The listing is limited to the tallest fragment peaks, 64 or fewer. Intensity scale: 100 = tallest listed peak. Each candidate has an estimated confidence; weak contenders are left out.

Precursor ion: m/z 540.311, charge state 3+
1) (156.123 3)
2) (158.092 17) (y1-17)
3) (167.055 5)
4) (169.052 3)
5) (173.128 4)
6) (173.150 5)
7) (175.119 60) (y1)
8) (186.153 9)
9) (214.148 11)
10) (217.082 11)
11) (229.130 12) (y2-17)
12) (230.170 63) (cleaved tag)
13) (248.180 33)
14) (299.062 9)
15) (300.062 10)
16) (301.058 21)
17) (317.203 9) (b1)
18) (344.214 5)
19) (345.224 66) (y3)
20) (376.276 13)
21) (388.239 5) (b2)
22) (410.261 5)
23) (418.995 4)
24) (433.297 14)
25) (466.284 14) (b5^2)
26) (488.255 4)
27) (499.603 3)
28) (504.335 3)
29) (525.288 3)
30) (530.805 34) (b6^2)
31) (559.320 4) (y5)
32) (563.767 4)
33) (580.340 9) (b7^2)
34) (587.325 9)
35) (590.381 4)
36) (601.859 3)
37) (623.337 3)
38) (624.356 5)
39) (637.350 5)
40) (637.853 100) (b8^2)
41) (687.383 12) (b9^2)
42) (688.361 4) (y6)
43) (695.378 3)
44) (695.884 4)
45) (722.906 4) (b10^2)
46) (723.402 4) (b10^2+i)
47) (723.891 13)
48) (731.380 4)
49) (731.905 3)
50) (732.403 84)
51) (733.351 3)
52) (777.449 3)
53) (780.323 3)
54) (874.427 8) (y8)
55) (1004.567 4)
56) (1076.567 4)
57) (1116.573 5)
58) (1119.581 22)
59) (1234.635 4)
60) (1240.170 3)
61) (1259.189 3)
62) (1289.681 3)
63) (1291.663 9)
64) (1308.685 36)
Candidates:
- [+229.1629]-SAK[+229.1629]GEEVDVAR: almost certain
Elemental formula: C63[13C]8H121N17[15N]2O23; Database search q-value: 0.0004; Species: Homo sapiens; Residues the ladder does not order: G4-E5

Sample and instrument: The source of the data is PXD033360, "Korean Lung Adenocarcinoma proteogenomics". Sample origin: Homo sapiens. The protein sample was treated with trypsin for digestion. Tandem mass spectra were obtained on Q Exactive by means of HCD fragmentation.